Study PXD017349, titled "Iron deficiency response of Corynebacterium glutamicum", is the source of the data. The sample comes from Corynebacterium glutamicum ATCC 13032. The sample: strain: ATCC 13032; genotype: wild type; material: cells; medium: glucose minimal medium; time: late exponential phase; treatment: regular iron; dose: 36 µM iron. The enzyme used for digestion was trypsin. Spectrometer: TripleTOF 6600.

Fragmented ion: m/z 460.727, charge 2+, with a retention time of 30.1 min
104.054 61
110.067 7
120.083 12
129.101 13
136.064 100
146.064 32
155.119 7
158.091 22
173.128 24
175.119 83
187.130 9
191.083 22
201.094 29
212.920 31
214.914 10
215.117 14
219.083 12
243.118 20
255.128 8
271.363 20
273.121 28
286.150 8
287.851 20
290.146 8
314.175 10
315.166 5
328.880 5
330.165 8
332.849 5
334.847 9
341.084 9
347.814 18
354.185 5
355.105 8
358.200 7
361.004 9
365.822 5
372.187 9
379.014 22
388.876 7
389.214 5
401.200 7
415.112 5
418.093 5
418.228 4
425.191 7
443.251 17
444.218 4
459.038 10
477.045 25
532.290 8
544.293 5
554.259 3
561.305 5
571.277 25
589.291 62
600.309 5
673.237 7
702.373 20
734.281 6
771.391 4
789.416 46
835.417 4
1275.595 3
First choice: MSIEAVDR 99%
Theoretical neutral mass: 919.4433 Da
Matched intensity: 42%
Cleavages seen: 6 of 7
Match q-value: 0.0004
From protein: 2-methylcitrate dehydratase 2 (prpD2, Q8NSL3)
Protein positions: 227-234
Taxon: Corynebacterium glutamicum
Interpreted peaks: y1 = 175.119 | y2 = 290.146 | y3 = 389.214 | y5 = 589.291 | y6 = 702.373 | y7 = 789.416 | b2 = 219.083 | y1-NH3 = 158.091 | y2-NH3 = 273.121 | y3-NH3 = 372.187 | y5-H2O = 571.277 | y5-H2O²⁺ = 286.150 | y7-H2O = 771.391 | a2 = 191.083 | int. SIE = 330.165 | int. SIEA = 401.200 | M immonium = 104.054